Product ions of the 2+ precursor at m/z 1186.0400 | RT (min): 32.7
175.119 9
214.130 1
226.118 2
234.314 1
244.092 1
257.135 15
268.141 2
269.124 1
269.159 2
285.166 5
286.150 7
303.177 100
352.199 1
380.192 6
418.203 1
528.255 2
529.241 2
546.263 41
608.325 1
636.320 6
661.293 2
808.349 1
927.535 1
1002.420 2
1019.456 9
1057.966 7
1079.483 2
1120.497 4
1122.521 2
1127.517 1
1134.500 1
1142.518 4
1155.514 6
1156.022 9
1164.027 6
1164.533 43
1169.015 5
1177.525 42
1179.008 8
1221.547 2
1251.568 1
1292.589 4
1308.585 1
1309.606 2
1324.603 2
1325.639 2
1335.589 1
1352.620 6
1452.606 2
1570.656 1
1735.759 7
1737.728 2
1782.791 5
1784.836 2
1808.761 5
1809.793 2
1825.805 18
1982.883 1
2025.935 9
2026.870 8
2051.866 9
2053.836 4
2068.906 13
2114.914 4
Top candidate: [+43.0058]-GRPGPQPWC[+57.0215]ATTPNFDQDQR
Est. probability: 99%
Chemical formula: C100H147N33O33S | Matched intensity: 72% | Backbone bonds with an ion: 13 of 19 | Precursor neutral mass: 2370.065 Da | Residues whose order the peaks leave open: G1-R2, P3-Q6, P7-W8, P13-N14
Labelled peaks:
175.119 9 y1
214.130 1 ?
226.118 2 int(PQ)
234.314 1 ?
244.092 1 int(DQ)
257.135 15 b2
268.141 2 ?
269.124 1 ?
269.159 2 ?
285.166 5 y2-H2O
286.150 7 y2-NH3
303.177 100 y2
352.199 1 ?
380.192 6 int(PGPQ)
418.203 1 y3
528.255 2 y4-H2O
529.241 2 y4-NH3
546.263 41 y4
608.325 1 a6
636.320 6 b6
661.293 2 y5
808.349 1 y6
927.535 1 ?
1002.420 2 y8-NH3
1019.456 9 y8
1057.966 7 y18++
1079.483 2 b9
1120.497 4 y9
1122.521 2 ?
1127.517 1 y19-NH3++
1134.500 1 ?
1142.518 4 ?
1155.514 6 ?
1156.022 9 ?
1164.027 6 ?
1164.533 43 ?
1169.015 5 ?
1177.525 42 precursor-NH3++
1179.008 8 ?
1221.547 2 y10
1251.568 1 b11
1292.589 4 y11
1308.585 1 ?
1309.606 2 ?
1324.603 2 ?
1325.639 2 ?
1335.589 1 b12-NH3
1352.620 6 b12
1452.606 2 y12
1570.656 1 ?
1735.759 7 y14
1737.728 2 ?
1782.791 5 ?
1784.836 2 ?
1808.761 5 b16-NH3
1809.793 2 ?
1825.805 18 b16
1982.883 1 ?
2025.935 9 ?
2026.870 8 ?
2051.866 9 b18-NH3
2053.836 4 ?
2068.906 13 b18
2114.914 4 y18

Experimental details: The biological source of the sample is Homo sapiens. Recorded for this sample: material: lung tissue; clinical group: lung squamous cell carcinoma tumor; method: label-free LC-MS/MS, Q Exactive, basic reversed-phase fractionation; fraction: bRPLC fraction 04. The digestion used trypsin. The technique used to fragment the peptides was HCD.